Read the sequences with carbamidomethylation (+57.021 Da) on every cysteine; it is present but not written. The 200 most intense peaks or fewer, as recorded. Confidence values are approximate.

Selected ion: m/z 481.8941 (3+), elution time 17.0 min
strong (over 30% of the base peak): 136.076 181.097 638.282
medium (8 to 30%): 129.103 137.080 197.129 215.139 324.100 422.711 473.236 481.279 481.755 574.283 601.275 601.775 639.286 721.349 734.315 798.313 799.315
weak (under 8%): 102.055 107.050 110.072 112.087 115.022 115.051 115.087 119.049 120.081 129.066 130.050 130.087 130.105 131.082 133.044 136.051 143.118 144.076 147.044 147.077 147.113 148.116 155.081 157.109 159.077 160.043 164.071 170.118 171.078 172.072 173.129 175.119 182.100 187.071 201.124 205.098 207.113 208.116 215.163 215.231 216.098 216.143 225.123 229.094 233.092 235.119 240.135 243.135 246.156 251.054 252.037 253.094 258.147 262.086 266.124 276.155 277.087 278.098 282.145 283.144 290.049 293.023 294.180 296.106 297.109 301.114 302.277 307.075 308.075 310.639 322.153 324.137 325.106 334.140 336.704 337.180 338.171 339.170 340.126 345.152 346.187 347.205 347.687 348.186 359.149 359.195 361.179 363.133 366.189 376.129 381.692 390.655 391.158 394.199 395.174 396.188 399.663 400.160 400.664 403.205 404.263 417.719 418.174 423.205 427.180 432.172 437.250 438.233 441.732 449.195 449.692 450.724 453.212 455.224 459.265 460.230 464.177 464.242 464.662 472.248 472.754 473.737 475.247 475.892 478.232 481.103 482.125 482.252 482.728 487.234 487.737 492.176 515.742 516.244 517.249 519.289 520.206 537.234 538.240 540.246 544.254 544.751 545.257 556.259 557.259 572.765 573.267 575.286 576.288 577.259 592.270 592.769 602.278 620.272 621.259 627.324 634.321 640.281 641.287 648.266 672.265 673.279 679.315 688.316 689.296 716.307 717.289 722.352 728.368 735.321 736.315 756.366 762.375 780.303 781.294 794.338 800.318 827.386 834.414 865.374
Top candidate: EIGGGGEGGGGGGGGGRR
Conf.: 0.90
Calculated monoisotopic mass: 1442.6611 Da
Error: -0.4 ppm
Explained intensity: 19%
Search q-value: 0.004
Source protein: RRM domain-containing protein (Esi_0283_0009, D8LK87)
Residues: 214-231
Measured neutral mass: 1442.660 Da
Order not shown by the fragments: E1-I2, G11-R17
Peak annotations:
  102.055 a1
  112.087 Imm-R-NH3
  157.109 y1-H2O
  175.119 y1
  215.139 a2
  225.123 b2-H2O
  243.135 b2
  282.145 b3-H2O
  337.180 y8^2
  339.170 b4-H2O
  394.199 y10^2
  396.188 b5-H2O
  422.711 y11^2
  453.212 b6-H2O
  475.892 p-H2O^3
  478.232 y12-H2O^2
  487.234 y12^2
  487.737 y12^2 isotope
  515.742 y13^2
  516.244 y13^2 isotope
  544.254 y14^2
  544.751 y14^2 isotope
  545.257 y14^2 2nd isotope
  572.765 y15^2
  573.267 y15^2 isotope
  592.270 y16-H2O^2
  592.769 y16-H2O^2 isotope
  601.275 y16^2
  601.775 y16^2 isotope
  602.278 y16^2 2nd isotope
  827.386 y11-NH3

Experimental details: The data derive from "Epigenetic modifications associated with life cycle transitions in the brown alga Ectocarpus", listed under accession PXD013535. This one is from Ectocarpus siliculosus. Recorded for this sample: strain: Ec32; material: histones from isolated nuclei; extract: acid-extracted histones, SDS-PAGE gel band, protease digest. Proteolysis: trypsin. Setup: Q Exactive HF-X, HCD.